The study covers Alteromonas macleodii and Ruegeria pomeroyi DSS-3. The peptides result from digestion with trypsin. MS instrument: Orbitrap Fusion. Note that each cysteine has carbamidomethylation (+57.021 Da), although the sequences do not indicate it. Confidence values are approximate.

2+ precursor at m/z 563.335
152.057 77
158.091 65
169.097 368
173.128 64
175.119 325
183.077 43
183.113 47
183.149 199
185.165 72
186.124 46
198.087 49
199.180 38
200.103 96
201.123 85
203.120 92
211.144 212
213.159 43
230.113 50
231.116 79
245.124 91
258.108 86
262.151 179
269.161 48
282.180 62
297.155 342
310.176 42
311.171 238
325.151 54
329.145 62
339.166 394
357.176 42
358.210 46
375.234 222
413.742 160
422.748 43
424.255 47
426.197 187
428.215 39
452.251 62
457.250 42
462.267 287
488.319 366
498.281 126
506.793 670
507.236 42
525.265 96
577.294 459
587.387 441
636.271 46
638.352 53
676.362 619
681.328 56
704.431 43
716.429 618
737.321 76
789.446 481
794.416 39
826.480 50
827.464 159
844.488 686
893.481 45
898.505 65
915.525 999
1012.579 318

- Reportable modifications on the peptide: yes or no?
  No reportable modification.

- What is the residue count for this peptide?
  10 amino acid residues.

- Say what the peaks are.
  y(1): 175.12
y(2): 262.15
y(3): 375.23
y(4): 488.32
y(5): 587.39
y(6): 716.43
y(7): 844.49
y(7)++: 422.75
y(8): 915.53
y(9): 1012.58
y(9)++: 506.79
b(2): 211.14
b(3): 282.18
b(6): 638.35
y(1)-NH3: 158.09
y(2)-NH3: 245.12
y(3)-NH3: 358.21
y(7)-H2O: 826.48
y(7)-NH3: 827.46
y(7)-H2O++: 413.74
y(8)-NH3: 898.51
y(9)-NH3++: 498.28
a(2): 183.15
internal-PA: 169.10
internal-LS-CO: 173.13
internal-LS-H2O: 183.11
internal-VI-CO: 185.17
internal-AQ: 200.10
internal-LS: 201.12
internal-VI: 213.16
internal-QE-CO: 230.11
internal-QE: 258.11
internal-PAQ: 297.16
internal-AQE: 329.15
internal-QEV-H2O: 339.17
internal-QEV: 357.18
internal-PAQE: 426.20
internal-AQEV: 428.22
internal-PAQEV: 525.27

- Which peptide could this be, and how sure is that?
  - IPAQEVILSR - confident, 99%

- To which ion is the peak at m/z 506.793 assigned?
  m/z 506.793 corresponds to y(9)++, i.e. the last 9 residues (PAQEVILSR), charge 2+.